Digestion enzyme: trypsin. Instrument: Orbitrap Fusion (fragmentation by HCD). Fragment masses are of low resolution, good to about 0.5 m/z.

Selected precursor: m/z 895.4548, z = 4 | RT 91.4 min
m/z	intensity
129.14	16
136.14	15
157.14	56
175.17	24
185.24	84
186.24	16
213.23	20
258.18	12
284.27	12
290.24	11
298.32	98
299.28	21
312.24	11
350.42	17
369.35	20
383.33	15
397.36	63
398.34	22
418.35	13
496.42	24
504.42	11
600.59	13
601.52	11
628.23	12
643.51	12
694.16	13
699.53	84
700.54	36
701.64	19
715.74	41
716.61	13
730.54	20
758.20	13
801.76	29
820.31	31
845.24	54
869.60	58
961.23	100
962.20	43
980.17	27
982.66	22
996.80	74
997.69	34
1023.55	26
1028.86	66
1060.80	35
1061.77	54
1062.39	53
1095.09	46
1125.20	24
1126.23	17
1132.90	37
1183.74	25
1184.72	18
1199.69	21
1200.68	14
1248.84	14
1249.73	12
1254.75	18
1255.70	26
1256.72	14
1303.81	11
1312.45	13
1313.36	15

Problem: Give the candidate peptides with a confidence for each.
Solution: AILVVFANKQDMEQAMTSSEMANSLGLPALKDR
Conf.: 0.99

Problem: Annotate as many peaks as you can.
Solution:
175.17	y1
290.24	y2
418.35	y3
699.53	y6
350.42	y6^2
869.60	y8
982.66	y9
1183.74	y11
1254.75	y12
628.23	y12^2
758.20	y14^2
801.76	y15^2
845.24	y16^2
961.23	y18^2
996.80	y19^2
1060.80	y20^2
1125.20	y21^2
1312.45	y24^2
1028.86	y28^3
1061.77	y29^3
185.24	b2
298.32	b3
397.36	b4
496.42	b5
643.51	b6
1199.69	b11
600.59	b11^2
730.54	b13^2
1255.70	b23^2
369.35	a4
157.14	a2 or y1-H2O
398.34	b4 M+1
700.54	y6 M+1
1184.72	y11 M+1
1200.68	b11 M+1